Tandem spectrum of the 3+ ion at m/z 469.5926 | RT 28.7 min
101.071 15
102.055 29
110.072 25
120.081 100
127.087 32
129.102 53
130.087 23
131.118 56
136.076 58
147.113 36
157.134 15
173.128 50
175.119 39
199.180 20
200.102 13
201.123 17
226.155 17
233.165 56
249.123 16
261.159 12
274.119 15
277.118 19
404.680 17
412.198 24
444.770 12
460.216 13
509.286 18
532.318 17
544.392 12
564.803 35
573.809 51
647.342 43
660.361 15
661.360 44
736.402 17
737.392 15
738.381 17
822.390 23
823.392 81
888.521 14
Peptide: LFEENTELKKR, near certain, 99%
PTMs: none
Elemental formula: C62H103N17O20
Theoretical neutral mass: 1405.7565 Da
Backbone bonds with an ion: 6 of 10
From protein: Ankyrin repeat protein 1 (GL50803_0027925, A8B440)
Neutral mass: 1405.756 Da
Fragment annotation:
immonium E 102.06
immonium F 120.08
y1 175.12
a2 233.17
b2 261.16
y7(2+) 444.77
y8(2+) 509.29
y4 544.39
y9-18(2+) 564.80
y9(2+) 573.81
y10(2+) 647.34
y7 888.52

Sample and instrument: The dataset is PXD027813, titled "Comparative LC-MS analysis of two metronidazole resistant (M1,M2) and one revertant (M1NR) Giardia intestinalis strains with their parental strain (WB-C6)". The specimen is from Giardia lamblia ATCC 50803. Sample conditions: material: trophozoite cells; medium: TYI-S-33; strain: WB-C6; genotype: parental, metronidazole sensitive. Digested with trypsin. Acquisition details: instrument Q Exactive Plus, fragmentation HCD.